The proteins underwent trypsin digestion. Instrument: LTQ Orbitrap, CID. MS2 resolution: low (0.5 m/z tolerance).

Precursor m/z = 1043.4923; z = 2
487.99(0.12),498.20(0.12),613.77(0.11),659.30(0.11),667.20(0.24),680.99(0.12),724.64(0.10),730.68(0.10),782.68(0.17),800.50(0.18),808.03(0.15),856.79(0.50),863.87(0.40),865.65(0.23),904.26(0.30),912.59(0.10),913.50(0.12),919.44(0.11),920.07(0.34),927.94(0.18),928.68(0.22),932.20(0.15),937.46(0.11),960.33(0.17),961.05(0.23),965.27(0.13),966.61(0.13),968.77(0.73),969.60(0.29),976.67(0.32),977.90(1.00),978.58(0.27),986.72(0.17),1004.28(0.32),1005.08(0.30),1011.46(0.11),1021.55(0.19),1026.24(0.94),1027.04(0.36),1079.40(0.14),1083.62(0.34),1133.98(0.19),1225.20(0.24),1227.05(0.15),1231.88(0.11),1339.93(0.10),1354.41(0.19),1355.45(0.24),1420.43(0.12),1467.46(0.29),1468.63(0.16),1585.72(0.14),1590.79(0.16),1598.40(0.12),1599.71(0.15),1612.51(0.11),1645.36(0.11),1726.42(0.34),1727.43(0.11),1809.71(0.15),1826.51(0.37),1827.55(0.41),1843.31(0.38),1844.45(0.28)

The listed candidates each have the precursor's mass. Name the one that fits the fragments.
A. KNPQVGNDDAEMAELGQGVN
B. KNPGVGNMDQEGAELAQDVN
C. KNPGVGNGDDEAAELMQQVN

Selected: C, KNPGVGNGDDEAAELMQQVN. Matched b and y ions per candidate: 4 for A, 7 for B and 15 for C.

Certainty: confident, 99%
Marked peaks: 487.99 y4, 667.20 b7, 863.87 b17++, 927.94 b18++, 932.20 y8, 1225.20 b13, 1354.41 b14, 1467.46 b15, 1468.63 b15 isotope, 1598.40 b16, 1726.42 b17, 1727.43 b17 isotope